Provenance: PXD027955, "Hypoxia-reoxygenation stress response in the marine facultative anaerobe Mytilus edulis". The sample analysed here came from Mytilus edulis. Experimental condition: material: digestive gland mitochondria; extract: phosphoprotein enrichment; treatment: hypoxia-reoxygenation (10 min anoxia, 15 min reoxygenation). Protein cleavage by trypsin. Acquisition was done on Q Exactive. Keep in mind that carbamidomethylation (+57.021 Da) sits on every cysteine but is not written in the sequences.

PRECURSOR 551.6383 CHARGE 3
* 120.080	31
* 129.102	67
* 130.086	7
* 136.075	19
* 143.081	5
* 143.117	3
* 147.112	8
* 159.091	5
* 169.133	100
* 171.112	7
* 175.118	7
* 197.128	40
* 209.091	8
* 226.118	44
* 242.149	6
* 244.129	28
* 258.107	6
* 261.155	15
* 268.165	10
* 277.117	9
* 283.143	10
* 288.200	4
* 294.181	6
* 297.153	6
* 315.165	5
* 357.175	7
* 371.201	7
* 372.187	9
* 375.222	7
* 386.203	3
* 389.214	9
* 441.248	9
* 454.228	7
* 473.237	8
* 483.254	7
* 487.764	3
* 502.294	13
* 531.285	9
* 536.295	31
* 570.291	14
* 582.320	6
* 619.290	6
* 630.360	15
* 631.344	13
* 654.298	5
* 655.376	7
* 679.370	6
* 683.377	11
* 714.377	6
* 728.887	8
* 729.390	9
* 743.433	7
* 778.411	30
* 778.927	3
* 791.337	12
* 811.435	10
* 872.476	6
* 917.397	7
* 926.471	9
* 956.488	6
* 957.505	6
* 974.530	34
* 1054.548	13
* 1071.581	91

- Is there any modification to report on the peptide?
  No reportable modification.

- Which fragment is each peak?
  120.080 imm(F), 129.102 y1-H2O, 130.086 y1-NH3, 143.081 int AA, 143.117 int VA-CO, 147.112 y1, 169.133 a2, 171.112 int VA, 197.128 b2, 242.149 int LQ, 244.129 y2-NH3, 258.107 int AAD, 261.155 y2, 268.165 b3, 277.117 int FE, 294.181 int PPV, 315.165 int ADK, 357.175 int VAAD, 371.201 y3-H2O, 372.187 y3-NH3, 386.203 int AADK, 389.214 y3, 441.248 int PPVF, 454.228 b5, 473.237 int PVFE, 487.764 y8²⁺, 502.294 y4, 536.295 y9²⁺, 570.291 int PPVFE, 582.320 b6, 631.344 y5, 679.370 b7, 683.377 int PPVFEL, 714.377 int PVFELQ, 728.887 y13²⁺, 729.390 y13²⁺ 13C, 778.411 y6, 957.505 y8-NH3, 974.530 y8, 1054.548 y9-NH3, 1071.581 y9

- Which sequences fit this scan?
  PVAADKPPVFELQNK
Est. probability: 99%

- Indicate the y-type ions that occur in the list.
  y1, y2, y3, y4, y5, y6, y8, y9 and y13.

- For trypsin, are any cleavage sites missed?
  Count: 0.